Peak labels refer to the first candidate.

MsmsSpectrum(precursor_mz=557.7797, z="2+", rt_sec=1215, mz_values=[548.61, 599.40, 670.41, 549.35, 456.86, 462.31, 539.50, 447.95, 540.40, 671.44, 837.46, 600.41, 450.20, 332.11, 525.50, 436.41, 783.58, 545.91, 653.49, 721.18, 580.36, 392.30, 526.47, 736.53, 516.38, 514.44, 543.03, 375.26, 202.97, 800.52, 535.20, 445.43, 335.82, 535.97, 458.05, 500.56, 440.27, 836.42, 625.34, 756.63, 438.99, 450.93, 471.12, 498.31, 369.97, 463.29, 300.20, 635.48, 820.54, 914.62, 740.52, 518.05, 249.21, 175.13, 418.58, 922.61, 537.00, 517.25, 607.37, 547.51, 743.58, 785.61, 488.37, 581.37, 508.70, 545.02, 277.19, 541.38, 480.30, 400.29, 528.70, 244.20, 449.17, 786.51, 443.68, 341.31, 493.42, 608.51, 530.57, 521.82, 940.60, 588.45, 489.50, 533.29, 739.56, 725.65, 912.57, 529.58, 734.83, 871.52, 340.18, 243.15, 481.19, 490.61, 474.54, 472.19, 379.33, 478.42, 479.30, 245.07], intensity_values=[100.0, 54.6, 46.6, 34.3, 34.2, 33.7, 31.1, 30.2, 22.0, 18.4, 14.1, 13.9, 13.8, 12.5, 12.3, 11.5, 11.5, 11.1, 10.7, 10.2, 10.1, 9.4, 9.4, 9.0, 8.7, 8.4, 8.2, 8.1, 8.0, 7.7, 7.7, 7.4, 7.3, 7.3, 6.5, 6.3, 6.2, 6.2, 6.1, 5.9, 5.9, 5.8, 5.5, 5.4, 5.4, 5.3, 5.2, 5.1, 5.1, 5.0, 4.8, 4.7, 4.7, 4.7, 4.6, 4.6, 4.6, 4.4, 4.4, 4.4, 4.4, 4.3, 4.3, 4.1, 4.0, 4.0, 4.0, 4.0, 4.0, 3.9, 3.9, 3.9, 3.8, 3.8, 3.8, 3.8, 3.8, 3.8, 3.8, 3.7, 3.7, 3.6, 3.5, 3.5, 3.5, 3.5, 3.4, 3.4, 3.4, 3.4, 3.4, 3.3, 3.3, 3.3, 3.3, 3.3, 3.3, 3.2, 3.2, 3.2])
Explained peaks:
| m/z | ion |
|---|---|
| 202.97 | b2 |
| 332.11 | b3 |
| 375.26 | y3 |
| 392.30 | y7²⁺ |
| 447.95 | y8-H2O²⁺ |
| 456.86 | y8²⁺ |
| 462.31 | y4 |
| 463.29 | y4 13C |
| 498.31 | b5-H2O |
| 514.44 | y9²⁺ |
| 516.38 | b5 |
| 548.61 | parent-H2O²⁺ |
| 599.40 | y5 |
| 600.41 | y5 13C |
| 653.49 | b6 or y6-NH3 |
| 670.41 | y6 |
| 671.44 | y6 13C |
| 740.52 | b7 |
| 783.58 | y7 |
| 940.60 | b9 |
Proposed peptide: SDELAHSSIR [50%]; else SDELAHSSLR [50%]
The sequence fits with Ile and with Leu.
Precursor neutral mass: 1113.545 Da

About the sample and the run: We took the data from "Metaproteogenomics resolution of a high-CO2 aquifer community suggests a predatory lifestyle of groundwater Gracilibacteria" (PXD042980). Recorded for this sample: organism: groundwater microbial community; material: filtered groundwater biomass; setting: high-CO2 cold-water geyser groundwater; extract: SDS protein extract, in-gel tryptic digest. The proteins had been digested by trypsin. Spectra were recorded on LTQ Orbitrap Elite using CID fragmentation. Expect fragment mass errors of up to 0.5 m/z.